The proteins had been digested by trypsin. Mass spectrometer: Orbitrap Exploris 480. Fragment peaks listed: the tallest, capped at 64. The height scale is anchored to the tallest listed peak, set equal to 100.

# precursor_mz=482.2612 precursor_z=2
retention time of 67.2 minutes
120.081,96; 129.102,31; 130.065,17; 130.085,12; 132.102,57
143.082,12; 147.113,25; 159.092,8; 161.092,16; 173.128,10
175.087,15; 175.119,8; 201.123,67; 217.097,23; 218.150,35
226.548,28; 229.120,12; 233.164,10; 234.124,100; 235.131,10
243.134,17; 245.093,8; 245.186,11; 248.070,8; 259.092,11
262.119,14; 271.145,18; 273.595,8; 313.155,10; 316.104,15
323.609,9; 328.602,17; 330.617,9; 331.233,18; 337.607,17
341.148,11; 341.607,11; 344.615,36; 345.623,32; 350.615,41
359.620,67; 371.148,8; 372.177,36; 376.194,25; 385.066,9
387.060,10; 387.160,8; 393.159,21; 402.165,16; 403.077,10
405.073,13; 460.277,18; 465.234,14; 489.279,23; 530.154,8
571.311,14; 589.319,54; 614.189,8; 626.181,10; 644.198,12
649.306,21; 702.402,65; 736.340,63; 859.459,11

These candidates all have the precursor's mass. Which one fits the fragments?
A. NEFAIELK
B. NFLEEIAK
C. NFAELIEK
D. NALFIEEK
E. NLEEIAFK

Candidate B, NFLEEIAK. b and y ion matches: 1 for A, 7 for B, 3 for C, 1 for D and 1 for E.

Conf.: confident
Fragment annotation: y1 at 147.113 | y2 at 218.150 | y3 at 331.233 | y4 at 460.277 | y5 at 589.319 | y6 at 702.402 | b2 at 262.119 | y1-H2O at 129.102 | y1-NH3 at 130.085 | y2-NH3 at 201.123 | y5-H2O at 571.311 | b2-NH3 at 245.093 | a2 at 234.124 | LEE internal at 372.177 | imm(F) at 120.081